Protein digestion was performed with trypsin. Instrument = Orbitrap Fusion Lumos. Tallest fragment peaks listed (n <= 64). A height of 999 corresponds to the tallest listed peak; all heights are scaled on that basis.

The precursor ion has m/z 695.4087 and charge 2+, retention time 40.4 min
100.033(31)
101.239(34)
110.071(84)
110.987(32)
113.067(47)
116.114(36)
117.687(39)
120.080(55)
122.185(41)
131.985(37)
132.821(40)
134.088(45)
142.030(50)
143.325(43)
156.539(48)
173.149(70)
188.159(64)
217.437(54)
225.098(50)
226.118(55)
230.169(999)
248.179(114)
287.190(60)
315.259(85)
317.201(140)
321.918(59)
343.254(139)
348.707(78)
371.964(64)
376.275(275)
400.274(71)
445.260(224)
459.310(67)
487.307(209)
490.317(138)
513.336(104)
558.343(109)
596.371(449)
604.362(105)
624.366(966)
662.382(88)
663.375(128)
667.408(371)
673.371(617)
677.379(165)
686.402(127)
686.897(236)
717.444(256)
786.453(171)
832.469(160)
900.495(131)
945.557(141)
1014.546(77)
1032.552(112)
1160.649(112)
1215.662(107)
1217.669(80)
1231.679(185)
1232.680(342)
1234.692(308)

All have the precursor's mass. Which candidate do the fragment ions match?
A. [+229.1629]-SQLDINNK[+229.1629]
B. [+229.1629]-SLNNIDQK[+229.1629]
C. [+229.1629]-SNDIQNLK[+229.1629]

Final answer: A, [+229.1629]-SQLDINNK[+229.1629].

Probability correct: 99%
Marked peaks: cleaved tag at 230.169, b1 at 317.201, y1 at 376.275, b2 at 445.260, y2 at 490.317, b3 at 558.343, y3 at 604.362, b4 at 673.371, parent-H2O++ at 686.402, parent-NH3++ at 686.897, y4 at 717.444, b5 at 786.453, y5 at 832.469, b6 at 900.495, y6 at 945.557, b7 at 1014.546